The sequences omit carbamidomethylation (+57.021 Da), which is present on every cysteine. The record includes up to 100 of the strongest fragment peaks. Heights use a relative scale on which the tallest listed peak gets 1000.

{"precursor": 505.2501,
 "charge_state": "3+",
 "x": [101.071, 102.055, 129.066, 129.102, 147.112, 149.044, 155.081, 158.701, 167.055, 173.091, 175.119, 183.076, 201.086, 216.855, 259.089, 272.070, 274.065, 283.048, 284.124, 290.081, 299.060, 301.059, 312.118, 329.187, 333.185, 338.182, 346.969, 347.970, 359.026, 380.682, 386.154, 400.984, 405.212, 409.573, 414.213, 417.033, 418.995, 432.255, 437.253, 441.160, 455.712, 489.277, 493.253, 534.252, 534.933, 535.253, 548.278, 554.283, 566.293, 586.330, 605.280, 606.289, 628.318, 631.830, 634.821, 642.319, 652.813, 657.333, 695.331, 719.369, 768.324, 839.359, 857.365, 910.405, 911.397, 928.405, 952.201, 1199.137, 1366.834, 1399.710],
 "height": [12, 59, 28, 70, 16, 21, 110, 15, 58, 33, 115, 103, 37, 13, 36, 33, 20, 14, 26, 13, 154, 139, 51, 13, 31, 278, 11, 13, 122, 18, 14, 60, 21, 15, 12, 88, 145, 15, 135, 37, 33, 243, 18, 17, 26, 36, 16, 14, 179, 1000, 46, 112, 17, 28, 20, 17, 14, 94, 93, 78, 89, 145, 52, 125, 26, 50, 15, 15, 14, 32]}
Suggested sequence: EAADRADGAAPGVASR
Confidence: 90%
Lower-ranked matches: nothing close
PTMs: none
Molecular formula: C60H100N22O24
Calculated mass: 1512.7281 Da
Precursor mass error: +0.3 ppm
Intensity explained: 48%
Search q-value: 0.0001
Source protein: EH domain-binding protein 1-like protein 1 (EHBP1L1, Q8N3D4)
Species: Homo sapiens
Measured neutral mass: 1512.728 Da
Ions assigned: 586.330 is y6, 489.277 is y5, 839.359 is b9-H2O, 910.405 is b10-H2O, 175.119 is y1, 155.081 is int(PG), 183.076 is b2-H2O, 657.333 is y14²⁺, 768.324 is b8-H2O, 102.055 is a1, 857.365 is b9, 928.405 is b10, 201.086 is b2, 173.091 is a2, 333.185 is y3, 129.066 is int(GA), 432.255 is y4, 329.187 is y7²⁺, 101.071 is int(GA-CO)

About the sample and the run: Taxon: Homo sapiens. Sample details: strain: HCT116; material: cells; treatment: DSP crosslinking; extract: immunoprecipitation, on-bead tryptic digest. The digesting enzyme was trypsin. Analysis was carried out on Q Exactive Plus. Fragment m/z values are singly charged equivalents where a charge could be assigned, and as recorded otherwise.